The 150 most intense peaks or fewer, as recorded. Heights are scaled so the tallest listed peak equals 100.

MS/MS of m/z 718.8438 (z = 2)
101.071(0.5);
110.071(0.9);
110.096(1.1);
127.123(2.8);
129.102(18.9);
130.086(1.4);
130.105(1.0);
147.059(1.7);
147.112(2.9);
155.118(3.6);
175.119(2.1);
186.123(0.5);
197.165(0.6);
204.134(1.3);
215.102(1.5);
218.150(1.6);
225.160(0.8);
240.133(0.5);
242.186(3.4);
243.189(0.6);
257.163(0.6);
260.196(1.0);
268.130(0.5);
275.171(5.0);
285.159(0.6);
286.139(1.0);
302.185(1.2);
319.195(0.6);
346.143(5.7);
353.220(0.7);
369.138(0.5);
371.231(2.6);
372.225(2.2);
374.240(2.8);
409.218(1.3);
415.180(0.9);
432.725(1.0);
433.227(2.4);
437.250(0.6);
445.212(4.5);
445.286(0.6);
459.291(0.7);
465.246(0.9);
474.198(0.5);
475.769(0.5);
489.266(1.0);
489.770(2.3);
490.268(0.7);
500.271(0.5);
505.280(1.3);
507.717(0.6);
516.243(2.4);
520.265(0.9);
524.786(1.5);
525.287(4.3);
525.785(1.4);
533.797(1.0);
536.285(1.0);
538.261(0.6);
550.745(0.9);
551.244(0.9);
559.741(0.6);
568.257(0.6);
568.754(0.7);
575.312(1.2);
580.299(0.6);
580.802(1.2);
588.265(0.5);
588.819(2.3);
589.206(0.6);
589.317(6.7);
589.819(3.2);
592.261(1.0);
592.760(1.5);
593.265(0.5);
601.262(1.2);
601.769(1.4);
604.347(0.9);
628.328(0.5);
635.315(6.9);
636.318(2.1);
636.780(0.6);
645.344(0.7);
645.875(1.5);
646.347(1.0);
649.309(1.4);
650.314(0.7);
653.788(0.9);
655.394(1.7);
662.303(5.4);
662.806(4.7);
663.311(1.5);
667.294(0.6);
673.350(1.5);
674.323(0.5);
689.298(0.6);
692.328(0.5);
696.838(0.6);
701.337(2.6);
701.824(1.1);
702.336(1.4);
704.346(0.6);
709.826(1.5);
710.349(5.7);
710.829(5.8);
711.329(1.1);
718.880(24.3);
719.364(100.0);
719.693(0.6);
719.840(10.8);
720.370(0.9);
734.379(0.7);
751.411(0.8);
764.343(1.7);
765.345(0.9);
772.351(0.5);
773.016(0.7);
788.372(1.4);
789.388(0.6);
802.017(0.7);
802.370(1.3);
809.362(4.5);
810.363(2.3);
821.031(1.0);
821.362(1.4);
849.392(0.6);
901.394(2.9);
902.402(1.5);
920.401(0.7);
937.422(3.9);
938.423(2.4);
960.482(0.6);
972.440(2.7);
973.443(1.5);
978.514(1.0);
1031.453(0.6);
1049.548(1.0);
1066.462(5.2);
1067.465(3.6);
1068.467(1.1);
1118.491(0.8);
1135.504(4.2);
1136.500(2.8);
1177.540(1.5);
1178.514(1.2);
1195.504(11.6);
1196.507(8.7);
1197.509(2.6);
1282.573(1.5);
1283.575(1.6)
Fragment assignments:
110.071	Imm-H
127.123	a1
129.102	y1-H2O
130.086	y1-NH3
130.105	y1-H2O 13C
147.112	y1
155.118	b1
218.150	y2
285.159	b2-NH3
302.185	b2
319.195	y3
437.250	a3
465.246	b3
507.717	b8-NH3 2+
520.265	y5
536.285	b4
550.745	b9-H2O 2+
551.244	b9-NH3 2+
559.741	b9 2+
568.257	y10 2+
568.754	y10 2+ 13C
601.262	b10-H2O 2+
601.769	b10-NH3 2+
636.780	b11-H2O 2+
649.309	y6
650.314	y6 13C
673.350	b5
709.826	precursor-H2O 2+
764.343	y7
765.345	y7 13C
788.372	b6
901.394	y8
902.402	y8 13C
972.440	y9
973.443	y9 13C
1031.453	b8
1118.491	b9
1135.504	y10
1136.500	y10 13C
1282.573	y11
1283.575	y11 13C
Leading candidate: [Delta:H(2)C(2)]-KFYAHDENSTAK
Confidence: 75%
Also possible: nothing close

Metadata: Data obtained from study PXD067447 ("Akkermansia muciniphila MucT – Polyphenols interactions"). Organism: Akkermansia muciniphila ATCC BAA-835. Conditions of this sample: strain: MucT (ATCC BAA-835); material: cells; medium: basal medium; treatment: vehicle control; time: 21 h. Proteins were subjected to digestion with trypsin. Fragmentation by HCD; spectra measured on Orbitrap Exploris 480.